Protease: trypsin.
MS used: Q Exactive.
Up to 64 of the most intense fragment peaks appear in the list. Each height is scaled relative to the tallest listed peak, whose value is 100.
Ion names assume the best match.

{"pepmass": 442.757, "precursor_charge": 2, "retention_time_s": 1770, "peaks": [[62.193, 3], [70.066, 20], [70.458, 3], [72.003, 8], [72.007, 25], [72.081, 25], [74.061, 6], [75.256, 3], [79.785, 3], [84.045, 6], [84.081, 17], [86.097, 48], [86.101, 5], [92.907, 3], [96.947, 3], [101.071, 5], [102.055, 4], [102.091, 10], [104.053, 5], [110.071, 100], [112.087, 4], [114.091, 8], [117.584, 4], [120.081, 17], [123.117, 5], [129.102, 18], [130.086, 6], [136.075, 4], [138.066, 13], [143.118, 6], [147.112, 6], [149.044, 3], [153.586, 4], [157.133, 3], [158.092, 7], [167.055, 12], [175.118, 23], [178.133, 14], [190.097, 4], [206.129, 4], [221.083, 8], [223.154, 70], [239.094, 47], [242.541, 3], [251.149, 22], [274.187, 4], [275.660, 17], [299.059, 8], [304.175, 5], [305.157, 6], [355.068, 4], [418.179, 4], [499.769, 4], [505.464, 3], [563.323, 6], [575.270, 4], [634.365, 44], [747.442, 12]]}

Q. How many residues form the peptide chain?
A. The peptide has 8 residues.

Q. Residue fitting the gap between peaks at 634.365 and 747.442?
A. The gap comes to 113.077. The residue that fits is leucine or isoleucine (L/I), residue mass 113.084.

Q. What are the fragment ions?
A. 175.118 y1, 634.365 y6, 747.442 y7, 251.149 b2, 563.323 b6, 158.092 y1-NH3, 305.157 y2-NH3, 304.175 b3-H2O, 223.154 a2, 86.097 immonium L/I, 110.071 immonium H, 112.087 immonium R-NH3, 120.081 immonium F

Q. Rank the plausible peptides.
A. HIAAGLFR, probability 95%

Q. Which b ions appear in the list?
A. b2 and b6.

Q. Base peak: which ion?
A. m/z 110.071 corresponds to immonium H, i.e. the immonium ion of histidine.

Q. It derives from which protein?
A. Acetoacetate metabolism regulatory protein AtoC (atoC, A0A0K2GF92), residues 291 to 298.

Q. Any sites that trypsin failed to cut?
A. Missed sites: 0.